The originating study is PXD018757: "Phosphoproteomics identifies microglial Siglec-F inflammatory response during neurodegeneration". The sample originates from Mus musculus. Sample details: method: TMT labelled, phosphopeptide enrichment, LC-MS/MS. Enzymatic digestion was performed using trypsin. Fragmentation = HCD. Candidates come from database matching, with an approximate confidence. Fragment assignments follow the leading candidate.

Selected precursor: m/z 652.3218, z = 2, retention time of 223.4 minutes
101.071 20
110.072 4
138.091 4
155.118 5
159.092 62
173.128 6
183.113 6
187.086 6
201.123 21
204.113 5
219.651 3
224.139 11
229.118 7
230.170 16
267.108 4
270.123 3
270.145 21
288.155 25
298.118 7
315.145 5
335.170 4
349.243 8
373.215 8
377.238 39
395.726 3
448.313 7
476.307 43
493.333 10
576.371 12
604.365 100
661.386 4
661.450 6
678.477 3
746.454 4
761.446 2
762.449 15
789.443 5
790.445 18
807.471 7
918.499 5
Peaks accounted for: {"377.24": "b(1) +[TMT6plex]-F", "476.31": "b(2) +V", "604.37": "b(3) +Q", "790.45": "b(4) +W", "918.50": "b(5) +Q", "201.12": "y(2)-H3PO4", "288.16": "y(3)-H3PO4", "349.24": "a(1)", "448.31": "a(2)", "576.37": "a(3)", "762.45": "a(4)", "315.15": "internal-QW", "101.07": "imm. Q", "159.09": "imm. W", "230.17": "cleaved tag"}
ID: [TMT6plex]-FVQWQSS[Phospho]I, 0.65 or [TMT6plex]-FVQWQS[Phospho]SI, 0.25
Taxon: Mus musculus